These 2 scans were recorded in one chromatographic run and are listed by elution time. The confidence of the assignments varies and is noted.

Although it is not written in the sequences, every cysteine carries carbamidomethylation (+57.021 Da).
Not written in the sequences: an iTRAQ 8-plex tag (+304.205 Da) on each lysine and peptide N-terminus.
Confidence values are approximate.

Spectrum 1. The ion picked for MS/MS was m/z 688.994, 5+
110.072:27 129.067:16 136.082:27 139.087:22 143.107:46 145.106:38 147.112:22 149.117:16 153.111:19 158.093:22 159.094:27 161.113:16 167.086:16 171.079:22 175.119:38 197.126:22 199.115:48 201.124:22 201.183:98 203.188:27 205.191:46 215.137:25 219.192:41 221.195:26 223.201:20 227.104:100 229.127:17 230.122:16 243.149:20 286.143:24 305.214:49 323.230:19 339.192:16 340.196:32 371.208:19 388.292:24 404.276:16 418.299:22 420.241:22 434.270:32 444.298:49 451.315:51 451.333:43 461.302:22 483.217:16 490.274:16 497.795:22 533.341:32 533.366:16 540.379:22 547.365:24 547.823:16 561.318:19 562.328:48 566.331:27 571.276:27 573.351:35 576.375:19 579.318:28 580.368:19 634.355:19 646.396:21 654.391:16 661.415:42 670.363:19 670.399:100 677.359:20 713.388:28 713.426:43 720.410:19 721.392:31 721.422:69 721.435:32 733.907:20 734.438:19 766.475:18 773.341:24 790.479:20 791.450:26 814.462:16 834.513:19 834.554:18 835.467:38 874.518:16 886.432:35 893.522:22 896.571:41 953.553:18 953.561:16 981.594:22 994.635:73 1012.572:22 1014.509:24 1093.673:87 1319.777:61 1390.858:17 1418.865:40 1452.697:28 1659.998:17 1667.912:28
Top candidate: EQKVPEVLQLSDALRDDILPELGVR
Confidence: highly likely
Mods: only the fixed ones
Fragment annotation: 158.093 y1-NH3 | 175.119 y1 | 305.214 cleaved tag | 444.298 y4 | 497.795 y9-NH3++ | 562.328 b2 | 670.399 y6 | 733.907 y13++ | 766.475 b8++ | 791.450 y14++ | 896.571 y8 | 994.635 b3 | 1093.673 b4 | 1319.777 b6 | 1390.858 a7 | 1418.865 b7 | 1659.998 b9

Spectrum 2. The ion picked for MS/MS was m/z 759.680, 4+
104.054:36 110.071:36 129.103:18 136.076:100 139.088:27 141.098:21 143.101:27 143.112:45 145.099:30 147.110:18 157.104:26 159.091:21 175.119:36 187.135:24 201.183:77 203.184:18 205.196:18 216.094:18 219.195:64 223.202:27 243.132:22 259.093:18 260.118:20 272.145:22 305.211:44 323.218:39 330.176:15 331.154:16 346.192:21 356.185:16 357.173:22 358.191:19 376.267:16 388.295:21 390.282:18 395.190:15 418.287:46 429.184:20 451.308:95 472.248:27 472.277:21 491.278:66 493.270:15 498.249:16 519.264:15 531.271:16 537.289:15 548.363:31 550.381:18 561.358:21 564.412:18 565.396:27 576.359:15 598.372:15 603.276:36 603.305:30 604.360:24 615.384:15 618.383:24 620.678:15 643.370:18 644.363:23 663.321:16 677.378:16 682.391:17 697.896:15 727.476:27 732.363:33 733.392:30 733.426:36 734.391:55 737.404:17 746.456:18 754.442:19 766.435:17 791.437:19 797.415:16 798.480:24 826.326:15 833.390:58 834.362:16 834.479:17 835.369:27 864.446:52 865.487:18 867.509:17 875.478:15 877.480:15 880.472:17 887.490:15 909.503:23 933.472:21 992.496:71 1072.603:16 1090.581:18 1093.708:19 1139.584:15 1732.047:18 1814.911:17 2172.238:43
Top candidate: ADLEMQIESLKEELAYLK
Confidence: about even
Fragment annotation: 104.054 imm(M) | 136.076 imm(Y) | 305.211 cleaved tag | 491.278 b2 | 564.412 y2 | 576.359 a3 | 604.360 b3 | 727.476 y3 | 733.392 b4 | 864.446 b5 | 887.490 y17+++ | 992.496 b6 | 2172.238 y13

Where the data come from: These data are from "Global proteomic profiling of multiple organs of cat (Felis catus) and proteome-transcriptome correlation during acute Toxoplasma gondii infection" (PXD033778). The biological source of the sample is Felis catus. Recorded for this sample: time: 7 days post-infection. The proteins had been digested by trypsin. MS instrument: TripleTOF 5600.